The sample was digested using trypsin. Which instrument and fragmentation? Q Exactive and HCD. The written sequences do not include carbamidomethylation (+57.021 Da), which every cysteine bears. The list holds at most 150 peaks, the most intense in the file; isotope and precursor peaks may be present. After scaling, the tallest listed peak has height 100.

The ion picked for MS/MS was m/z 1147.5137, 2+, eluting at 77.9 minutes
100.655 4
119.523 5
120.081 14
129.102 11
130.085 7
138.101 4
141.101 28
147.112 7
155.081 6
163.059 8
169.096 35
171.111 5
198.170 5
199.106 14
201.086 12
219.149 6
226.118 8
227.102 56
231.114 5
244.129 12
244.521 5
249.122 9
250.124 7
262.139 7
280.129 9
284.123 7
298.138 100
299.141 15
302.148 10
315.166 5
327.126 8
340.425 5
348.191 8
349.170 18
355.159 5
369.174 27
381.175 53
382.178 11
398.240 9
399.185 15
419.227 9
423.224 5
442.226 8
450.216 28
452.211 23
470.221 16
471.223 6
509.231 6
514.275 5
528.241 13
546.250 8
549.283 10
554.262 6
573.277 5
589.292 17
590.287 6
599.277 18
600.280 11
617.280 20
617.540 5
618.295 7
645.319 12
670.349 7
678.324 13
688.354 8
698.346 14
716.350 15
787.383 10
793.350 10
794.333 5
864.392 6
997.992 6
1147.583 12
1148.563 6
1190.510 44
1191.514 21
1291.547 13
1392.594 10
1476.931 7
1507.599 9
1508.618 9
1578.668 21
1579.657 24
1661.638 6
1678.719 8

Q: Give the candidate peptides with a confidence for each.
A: APEATFVADTTPNDADEVTSDK (99%)

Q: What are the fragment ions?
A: {"147.112": "y1", "262.139": "y2", "349.170": "y3", "450.216": "y4", "549.283": "y5", "678.324": "y6", "793.350": "y7", "864.392": "y8", "1190.510": "y11", "1291.547": "y12", "1392.594": "y13", "1578.668": "y15", "169.096": "b2", "298.138": "b3", "369.174": "b4", "470.221": "b5", "716.350": "b7", "129.102": "y1-H2O", "130.085": "y1-NH3", "244.129": "y2-H2O", "280.129": "b3-H2O", "452.211": "b5-H2O", "599.277": "b6-H2O", "698.346": "b7-H2O", "141.101": "a2", "442.226": "a5", "171.111": "internal-VA", "199.106": "internal-TP", "201.086": "internal-EA", "227.102": "internal-PE", "231.114": "internal-TF-H2O", "249.122": "internal-TF", "327.126": "internal-PND", "348.191": "internal-TFV", "399.185": "internal-PEAT", "419.227": "internal-ATFV", "546.250": "internal-PEATF", "645.319": "internal-PEATFV", "120.081": "immonium F", "299.141": "b3 iso1", "471.223": "b5 iso1", "600.280": "b6-H2O iso1", "1191.514": "y11 iso1"}